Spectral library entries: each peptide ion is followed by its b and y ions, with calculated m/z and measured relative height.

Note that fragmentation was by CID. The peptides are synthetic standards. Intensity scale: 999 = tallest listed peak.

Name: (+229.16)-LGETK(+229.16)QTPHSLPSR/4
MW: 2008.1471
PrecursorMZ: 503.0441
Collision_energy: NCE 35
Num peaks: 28
175.1190 30 y1
341.5174 20 y9³⁺
343.2543 30 b1
348.6930 50 y6²⁺
359.2037 150 y3
397.2194 100 y7²⁺
400.2757 110 b2
447.7432 20 y8²⁺
460.6034 40 y10³⁺
472.2878 180 y4
484.2855 310 b9³⁺
494.3156 999 b5²⁺
513.2961 110 b10³⁺
529.3184 90 b3
537.3002 20 y12³⁺
550.9908 80 b11³⁺
556.3073 50 y13³⁺
558.3448 330 b6²⁺
559.3198 440 y5
583.3417 20 b12³⁺
608.8687 689 b7²⁺
612.3524 190 b13³⁺
630.3660 20 b4
657.3951 40 b8²⁺
696.3787 90 y6
725.9246 20 b9²⁺
793.4315 110 y7
833.9573 10 y13²⁺

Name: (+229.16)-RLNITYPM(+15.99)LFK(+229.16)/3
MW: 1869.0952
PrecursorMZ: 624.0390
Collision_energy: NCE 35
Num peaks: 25
307.2028 30 b3²⁺
318.7177 20 y3²⁺
376.2757 430 y1
386.2713 20 b1
392.2354 170 y4²⁺
414.2687 230 b5²⁺
440.7618 709 y5²⁺
495.8003 999 b6²⁺
522.2935 210 y6²⁺
523.3442 829 y2
544.3267 370 b7²⁺
572.8173 100 y7²⁺
613.3983 40 b3
617.8444 260 b8²⁺
636.4282 639 y3
674.3864 300 b9²⁺
726.4824 70 b4
747.9207 160 b10²⁺
783.4636 190 y4
827.5300 190 b5
880.5164 350 y5
990.5934 769 b6
1043.5797 30 y6
1144.6274 10 y7
1234.6815 20 b8

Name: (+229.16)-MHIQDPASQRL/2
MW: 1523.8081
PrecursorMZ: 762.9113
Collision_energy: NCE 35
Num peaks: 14
361.2107 30 b1
498.2696 50 b2
511.7682 10 b7²⁺
582.8096 30 y10²⁺
611.3537 50 b3
671.3835 999 y6
697.3640 50 b10²⁺
739.4122 40 b4
786.4105 20 y7
854.4392 919 b5
914.4690 40 y8
1022.5291 10 b7
1027.5531 30 y9
1164.6119 50 y10

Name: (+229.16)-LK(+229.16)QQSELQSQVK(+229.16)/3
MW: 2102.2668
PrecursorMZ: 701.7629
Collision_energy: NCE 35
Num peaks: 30
343.2543 40 b1
350.7597 40 b2²⁺
376.2757 410 y1
409.7503 10 y5²⁺
414.7890 70 b3²⁺
475.3441 390 y2
478.8183 230 b4²⁺
522.3343 180 b5²⁺
586.8556 999 b6²⁺
603.4027 240 y3
643.3976 959 b7²⁺
690.4348 769 y4
707.4269 260 b8²⁺
750.9429 270 b9²⁺
814.9722 310 b10²⁺
818.4933 290 y5
828.5707 40 b3
864.5065 230 b11²⁺
881.0172 70 y11²⁺
931.5774 190 y6
956.6293 40 b4
1043.6614 30 b5
1060.6200 50 y7
1147.6520 60 y8
1172.7040 60 b6
1275.7106 10 y9
1285.7880 60 b7
1403.7692 10 y10
1413.8466 30 b8
1500.8787 10 b9

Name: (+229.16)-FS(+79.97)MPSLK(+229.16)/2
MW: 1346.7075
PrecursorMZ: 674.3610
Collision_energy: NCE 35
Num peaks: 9
376.2757 380 y1
377.2386 310 b1
489.3598 180 y2
544.2370 190 b2
576.3918 200 y3
804.4851 999 y5
859.3622 10 b5
971.4835 60 y6
972.4464 60 b6

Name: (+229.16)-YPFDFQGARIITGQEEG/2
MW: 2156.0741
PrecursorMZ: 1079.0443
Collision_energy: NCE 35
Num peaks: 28
393.2336 260 b1
490.2863 20 b2
620.2522 20 y6
637.3547 40 b3
656.3378 70 b9²⁺
712.8798 30 b10²⁺
752.3817 919 b4
769.4219 70 b11²⁺
819.9457 80 b12²⁺
848.4564 40 b13²⁺
882.9312 20 y16²⁺
899.4501 50 b5
912.4857 160 b14²⁺
977.0070 350 b15²⁺
1002.5214 60 y9
1027.5087 190 b6
1041.5283 390 b16²⁺
1084.5302 20 b7
1130.5801 130 y11
1155.5673 40 b8
1258.6385 50 y12
1311.6683 20 b9
1405.7070 999 y13
1424.7524 20 b10
1520.7340 90 y14
1537.8364 50 b11
1667.8024 30 y15
1764.8551 579 y16

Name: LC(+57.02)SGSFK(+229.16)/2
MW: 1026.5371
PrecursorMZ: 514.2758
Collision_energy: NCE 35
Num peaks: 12
274.1220 350 b2
361.1540 80 b3
376.2757 340 y1
377.7185 80 y5²⁺
418.1755 40 b4
457.7338 220 y6²⁺
505.2075 809 b5
523.3442 260 y2
610.3762 110 y3
652.2759 90 b6
667.3976 220 y4
754.4297 999 y5

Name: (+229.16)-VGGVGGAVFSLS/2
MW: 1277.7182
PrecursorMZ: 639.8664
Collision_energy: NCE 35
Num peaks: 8
453.2344 300 y4
542.3500 399 b4
552.3028 100 y5
727.4300 300 b7
737.3828 200 y8
826.4984 999 b8
973.5668 500 b9
1060.5989 300 b10

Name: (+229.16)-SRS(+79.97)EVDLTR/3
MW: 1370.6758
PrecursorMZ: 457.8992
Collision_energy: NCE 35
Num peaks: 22
175.1190 250 y1
237.1553 390 b2²⁺
252.6425 20 y4²⁺
276.1666 250 y2
302.1767 20 y5²⁺
317.2022 40 b1
320.6545 739 b3²⁺
366.6980 20 y6²⁺
385.1758 350 b4²⁺
389.2507 969 y3
434.7100 989 b5²⁺
450.1971 100 y7²⁺
473.3033 60 b2
492.2235 799 b6²⁺
504.2776 999 y4
528.2477 30 y8²⁺
548.7655 260 b7²⁺
599.2894 250 b8²⁺
603.3461 509 y5
732.3887 350 y6
769.3443 10 b4
899.3870 10 y7

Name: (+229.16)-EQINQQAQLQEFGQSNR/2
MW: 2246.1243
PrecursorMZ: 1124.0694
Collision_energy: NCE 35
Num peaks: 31
359.2128 210 b1
376.1939 237 y3
487.2714 526 b2
504.2525 79 y4
561.2739 421 y5
600.3555 315 b3
708.3423 894 y6
714.3984 342 b4
824.3953 26 y14²⁺
837.3849 500 y7
842.4570 500 b5
944.9667 184 y16²⁺
965.4435 473 y8
970.5155 920 b6
1041.5526 473 b7
1078.5276 946 y9
1169.6112 868 b8
1206.5862 579 y10
1277.6233 999 y11
1282.6953 500 b9
1405.6819 710 y12
1410.7539 447 b10
1533.7405 184 y13
1539.7965 605 b11
1647.7833 815 y14
1686.8649 237 b12
1743.8864 53 b13
1760.8674 289 y15
1871.9449 315 b14
1888.9260 289 y16
1958.9769 79 b15